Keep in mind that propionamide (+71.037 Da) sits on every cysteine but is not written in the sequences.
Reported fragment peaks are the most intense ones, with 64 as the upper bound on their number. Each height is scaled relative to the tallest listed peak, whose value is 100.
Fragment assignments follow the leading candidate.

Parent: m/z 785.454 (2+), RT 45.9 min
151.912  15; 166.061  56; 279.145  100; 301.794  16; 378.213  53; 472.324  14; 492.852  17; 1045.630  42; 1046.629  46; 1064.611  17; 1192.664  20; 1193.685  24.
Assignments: y9+ = 1045.63 | b1+ = 166.06 | b2+ = 279.15 | b3+ = 378.21 | y9+ iso1 = 1046.63
Candidate sequences:
#1 (fo)-HLVFPLLEFLSVK	uncertain
Measured neutral mass: 1568.893 Da

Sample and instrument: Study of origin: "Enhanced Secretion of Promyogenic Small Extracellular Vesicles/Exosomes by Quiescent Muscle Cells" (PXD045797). Sample species: Mus musculus. Exosome pellets from ultracentrifugation, lysed, 50 µg run on SDS-PAGE, lanes cut into 10 slices, reduced, alkylated, in-gel trypsin digest, C18 tip desalting; nanoLC on PepMap C18 25 cm column, 60 min gradient, Orbitrap Exploris 240. The sample: strain: C2C12A2 myoblast subclone; material: small extracellular vesicles (exosomes) from culture supernatant; extract: ultracentrifugation exosome pellet, SDS-PAGE in-gel trypsin digest. The proteins had been digested by trypsin. The instrument in this experiment was Orbitrap Exploris 240; ions were fragmented by HCD.